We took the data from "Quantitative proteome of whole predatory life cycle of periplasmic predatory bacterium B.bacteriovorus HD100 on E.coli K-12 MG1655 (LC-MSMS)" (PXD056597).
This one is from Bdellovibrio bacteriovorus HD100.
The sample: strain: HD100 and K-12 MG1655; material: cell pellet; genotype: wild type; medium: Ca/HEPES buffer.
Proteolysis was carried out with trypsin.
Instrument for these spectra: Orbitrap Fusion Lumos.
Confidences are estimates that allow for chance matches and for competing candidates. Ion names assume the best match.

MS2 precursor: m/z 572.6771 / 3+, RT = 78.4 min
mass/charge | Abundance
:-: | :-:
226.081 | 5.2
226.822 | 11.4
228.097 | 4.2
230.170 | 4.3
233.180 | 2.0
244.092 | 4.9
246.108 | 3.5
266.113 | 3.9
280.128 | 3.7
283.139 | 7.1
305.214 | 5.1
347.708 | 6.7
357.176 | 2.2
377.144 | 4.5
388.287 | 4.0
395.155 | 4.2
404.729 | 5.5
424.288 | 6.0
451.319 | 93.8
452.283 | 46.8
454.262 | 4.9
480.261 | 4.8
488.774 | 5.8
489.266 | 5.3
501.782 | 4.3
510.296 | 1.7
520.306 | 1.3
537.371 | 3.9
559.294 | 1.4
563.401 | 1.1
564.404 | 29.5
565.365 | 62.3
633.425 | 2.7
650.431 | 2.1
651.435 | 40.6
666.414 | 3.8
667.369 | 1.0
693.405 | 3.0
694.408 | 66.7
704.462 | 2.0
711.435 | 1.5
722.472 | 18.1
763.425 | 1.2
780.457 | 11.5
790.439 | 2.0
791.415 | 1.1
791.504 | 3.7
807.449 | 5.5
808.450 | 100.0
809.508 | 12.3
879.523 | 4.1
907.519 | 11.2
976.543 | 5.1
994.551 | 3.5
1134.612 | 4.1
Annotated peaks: 451.319 y1 +K(+304.21) | 564.404 y2 +L | 651.435 y3 +S | 722.472 y4 +A | 809.508 y5 +S | 452.283 b1 +(+304.21)-F | 565.365 b2 +I | 694.408 b3 +E | 808.450 b4 +N | 907.519 b5 +V | 994.551 b6 +S | 633.425 y3-18 | 704.462 y4-18 | 790.439 b4-18 | 976.543 b6-18 | 1134.612 b8-18 | 424.288 a1 | 537.371 a2 | 666.414 a3 | 780.457 a4 | 879.523 a5 | 226.081 EN-18 internal | 228.097 SAS-18 internal | 244.092 EN internal | 246.108 SAS internal | 357.176 IEN internal | 305.214 whole tag
Top candidate: (+304.21)-FIENVSASLK(+304.21)
Match confidence: firm, 99%
Runners-up: none
Modified residues: a TMTpro tag on the N-terminus and a TMTpro tag on K10; Molecular formula: C66[13C]14H132N14[15N]4O22; Calculated monoisotopic mass: 1715.0115 Da; Precursor mass error: -1.2 ppm; Matched intensity: 84%; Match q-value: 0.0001; Protein match: PilZ domain-containing protein (Bd0760, Q6MPT1); Residues: 148-157; Organism: Bdellovibrio bacteriovorus; Residues the ladder does not order: none